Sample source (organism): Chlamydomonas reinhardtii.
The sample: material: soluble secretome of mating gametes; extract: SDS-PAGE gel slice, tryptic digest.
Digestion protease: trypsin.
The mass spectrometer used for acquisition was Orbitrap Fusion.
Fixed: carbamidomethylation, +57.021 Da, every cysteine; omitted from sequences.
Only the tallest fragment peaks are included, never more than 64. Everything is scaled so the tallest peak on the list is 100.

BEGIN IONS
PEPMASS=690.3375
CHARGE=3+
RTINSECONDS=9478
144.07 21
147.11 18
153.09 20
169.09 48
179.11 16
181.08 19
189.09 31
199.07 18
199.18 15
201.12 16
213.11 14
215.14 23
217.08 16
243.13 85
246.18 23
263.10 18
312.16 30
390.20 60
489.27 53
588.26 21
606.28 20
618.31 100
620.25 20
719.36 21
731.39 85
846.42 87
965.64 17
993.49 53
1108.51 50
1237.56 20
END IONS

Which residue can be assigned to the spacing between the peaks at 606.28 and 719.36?
The distance between the peaks is 113.08, which fits the residue mass of leucine or isoleucine (L/I), 113.08.

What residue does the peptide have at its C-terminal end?
Lysine (K)

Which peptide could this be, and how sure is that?
* DTIEFLLEDFDIENEVK, 0.99

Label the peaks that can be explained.
618.31 is y5; 846.42 is y7; 243.13 is IE internal; 731.39 is y6; 390.20 is IEF internal; 993.49 is y8; 489.27 is y4; 1108.51 is y9; 189.09 is a2; 312.16 is b3-18; 246.18 is y2; 215.14 is TI internal; 719.36 is b6; 588.26 is b5-18; 1237.56 is y10; 606.28 is b5; 199.07 is b2-18; 147.11 is y1; 263.10 is DF internal; 217.08 is b2